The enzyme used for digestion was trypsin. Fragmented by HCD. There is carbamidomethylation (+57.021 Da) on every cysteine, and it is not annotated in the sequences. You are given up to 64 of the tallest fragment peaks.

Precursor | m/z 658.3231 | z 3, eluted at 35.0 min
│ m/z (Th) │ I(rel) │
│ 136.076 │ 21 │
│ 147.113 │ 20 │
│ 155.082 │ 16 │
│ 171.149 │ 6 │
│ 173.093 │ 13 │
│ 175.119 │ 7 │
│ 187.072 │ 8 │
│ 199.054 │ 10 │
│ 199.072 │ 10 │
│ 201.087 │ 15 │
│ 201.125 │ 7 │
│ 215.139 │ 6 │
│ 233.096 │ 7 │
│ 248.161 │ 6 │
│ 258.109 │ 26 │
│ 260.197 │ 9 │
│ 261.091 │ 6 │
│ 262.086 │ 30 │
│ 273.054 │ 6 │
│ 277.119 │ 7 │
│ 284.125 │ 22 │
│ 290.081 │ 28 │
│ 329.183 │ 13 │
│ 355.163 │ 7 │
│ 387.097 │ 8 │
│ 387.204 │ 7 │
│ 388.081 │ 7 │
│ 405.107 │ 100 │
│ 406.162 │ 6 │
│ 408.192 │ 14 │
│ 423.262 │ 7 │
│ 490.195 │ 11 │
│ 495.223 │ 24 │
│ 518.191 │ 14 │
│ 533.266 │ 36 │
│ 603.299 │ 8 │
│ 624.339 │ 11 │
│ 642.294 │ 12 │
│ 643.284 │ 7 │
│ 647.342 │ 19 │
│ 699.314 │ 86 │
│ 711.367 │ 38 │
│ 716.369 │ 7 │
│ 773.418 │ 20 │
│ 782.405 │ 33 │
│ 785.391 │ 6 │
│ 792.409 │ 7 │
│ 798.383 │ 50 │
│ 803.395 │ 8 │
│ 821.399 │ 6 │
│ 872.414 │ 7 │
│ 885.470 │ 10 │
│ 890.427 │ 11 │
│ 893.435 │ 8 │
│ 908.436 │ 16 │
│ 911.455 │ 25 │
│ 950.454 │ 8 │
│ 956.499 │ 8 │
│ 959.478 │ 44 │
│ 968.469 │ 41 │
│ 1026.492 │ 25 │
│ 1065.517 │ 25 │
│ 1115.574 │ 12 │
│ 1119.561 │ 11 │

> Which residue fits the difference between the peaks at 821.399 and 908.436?
The two peaks differ by 87.037; this matches serine (S), residue mass 87.032.

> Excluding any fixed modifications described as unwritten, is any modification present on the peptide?
None.

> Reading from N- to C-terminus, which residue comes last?
Lysine, written K.

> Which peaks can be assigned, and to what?
147.11 is y1 +K; 260.20 is y2 +L; 423.26 is y3 +Y; 624.34 is y5 +SN; 711.37 is y6 +S; 782.41 is y7 +A; 911.46 is y8 +E; 968.47 is y9 +G; 1065.52 is y10 +P; 533.27 is y10 2+; 647.34 is b5; 821.40 is b7 +SS; 908.44 is b8 +S; 893.44 is y8-H2O; 950.45 is y9-H2O; 387.20 is b3-H2O; 716.37 is b6-H2O; 803.40 is b7-H2O; 890.43 is b8-H2O; 258.11 is int. GEA; 284.13 is int. PGE; 355.16 is int. PGEA; 406.16 is int. FEE; 136.08 is imm Y

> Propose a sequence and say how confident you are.
KFEEISSSPGEASSNYLK
Assignment confidence: 99%